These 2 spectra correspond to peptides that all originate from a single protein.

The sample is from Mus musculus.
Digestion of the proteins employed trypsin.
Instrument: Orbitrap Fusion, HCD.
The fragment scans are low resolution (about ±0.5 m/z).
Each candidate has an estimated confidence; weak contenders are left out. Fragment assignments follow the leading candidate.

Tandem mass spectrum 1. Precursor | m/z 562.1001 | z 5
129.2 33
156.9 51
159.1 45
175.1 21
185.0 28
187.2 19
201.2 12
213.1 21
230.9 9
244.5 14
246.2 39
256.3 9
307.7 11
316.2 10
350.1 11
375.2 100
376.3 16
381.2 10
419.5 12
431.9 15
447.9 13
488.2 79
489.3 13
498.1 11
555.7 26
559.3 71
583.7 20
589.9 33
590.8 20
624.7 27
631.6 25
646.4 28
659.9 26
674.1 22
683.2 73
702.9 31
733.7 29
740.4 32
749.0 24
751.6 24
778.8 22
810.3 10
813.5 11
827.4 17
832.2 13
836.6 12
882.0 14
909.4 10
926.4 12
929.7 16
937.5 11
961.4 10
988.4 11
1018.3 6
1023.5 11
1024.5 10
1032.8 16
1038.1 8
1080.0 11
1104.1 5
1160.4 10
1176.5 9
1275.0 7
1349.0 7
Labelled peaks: [(175.1, "y1"), (201.2, "a2"), (246.2, "y2"), (375.2, "y3"), (488.2, "y4"), (489.3, "y4 isotope"), (559.3, "y5"), (589.9, "b10++"), (631.6, "b16+++"), (646.4, "b11++"), (702.9, "b12++"), (810.3, "b7-NH3"), (827.4, "b7"), (882.0, "b15++"), (937.5, "b16-H2O++"), (1023.5, "b18-H2O++"), (1032.8, "b18++"), (1080.0, "b19-H2O++"), (1104.1, "y20-NH3++")]
Best match: LDFHAQDTHLILKETETALAALEAR [0.99]

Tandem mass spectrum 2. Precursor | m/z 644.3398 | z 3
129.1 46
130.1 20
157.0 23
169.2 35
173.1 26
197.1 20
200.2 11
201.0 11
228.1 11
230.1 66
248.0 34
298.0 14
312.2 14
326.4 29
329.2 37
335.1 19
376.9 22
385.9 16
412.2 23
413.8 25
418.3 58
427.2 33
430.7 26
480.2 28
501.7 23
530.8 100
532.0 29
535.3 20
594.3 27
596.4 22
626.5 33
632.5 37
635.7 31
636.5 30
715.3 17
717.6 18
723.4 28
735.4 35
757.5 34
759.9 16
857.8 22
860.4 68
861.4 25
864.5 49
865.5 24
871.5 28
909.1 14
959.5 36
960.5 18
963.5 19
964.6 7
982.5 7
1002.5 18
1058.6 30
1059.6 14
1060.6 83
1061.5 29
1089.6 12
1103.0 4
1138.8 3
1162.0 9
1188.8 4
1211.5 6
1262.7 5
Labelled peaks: [(129.1, "a1 or y1-H2O"), (200.2, "a2"), (228.1, "b2"), (248.0, "y2"), (385.9, "b7++"), (412.2, "b4"), (530.8, "y10++"), (535.3, "y5"), (735.4, "y7"), (864.5, "y8"), (865.5, "y8 isotope"), (871.5, "b8"), (963.5, "y9"), (964.6, "y9 isotope"), (1060.6, "y10"), (1061.5, "y10 isotope"), (1262.7, "y12")]
Best match: RAPSKETTPVETVSAETK [0.99]

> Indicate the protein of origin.
Centrosomal protein of 170 kDa protein B (Cep170b, Q80U49).